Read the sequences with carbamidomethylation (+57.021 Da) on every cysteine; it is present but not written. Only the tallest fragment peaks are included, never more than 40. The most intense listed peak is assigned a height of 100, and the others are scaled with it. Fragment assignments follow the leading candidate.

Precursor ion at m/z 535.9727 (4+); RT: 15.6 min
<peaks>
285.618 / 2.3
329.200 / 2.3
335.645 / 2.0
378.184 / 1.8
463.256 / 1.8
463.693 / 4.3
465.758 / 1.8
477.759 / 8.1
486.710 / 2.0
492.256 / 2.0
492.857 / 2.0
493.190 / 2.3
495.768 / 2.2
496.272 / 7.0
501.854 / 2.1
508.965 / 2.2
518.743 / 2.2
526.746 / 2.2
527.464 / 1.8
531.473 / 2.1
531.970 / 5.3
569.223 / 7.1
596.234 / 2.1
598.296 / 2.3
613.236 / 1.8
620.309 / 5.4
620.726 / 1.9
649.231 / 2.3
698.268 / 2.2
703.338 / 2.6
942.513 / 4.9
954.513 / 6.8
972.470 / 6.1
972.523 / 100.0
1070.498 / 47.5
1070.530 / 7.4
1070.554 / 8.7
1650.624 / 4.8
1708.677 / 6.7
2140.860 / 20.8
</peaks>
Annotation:
  492.26 y4
  620.31 y5 +Q
  972.47 y9
  569.22 b4
  698.27 b5 +E
  463.69 b7(2+) +EV
  620.73 b9(2+) +Y[+79.9663]A
  649.23 b10(2+) +G
  531.47 prec-H2O(4+)
  2140.86 prec
Call: RDCHEEVY[+79.9663]AGSHQYPGR
Match probability: 0.90
Modified residues: phosphorylation on Y8; Elemental formula: C86H126N29O32PS; Calculated monoisotopic mass: 2139.8582 Da; Error: +1.6 ppm; Matched intensity: 18%; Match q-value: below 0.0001; From protein: Golgi resident protein GCP60 (ACBD3, Q9H3P7); Taxon: Homo sapiens; Order taken from the database: R1-H4, E6-V7, S11-H12, Y14-R17

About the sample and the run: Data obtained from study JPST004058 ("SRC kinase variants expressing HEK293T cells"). Organism of origin: Homo sapiens. Protease: trypsin.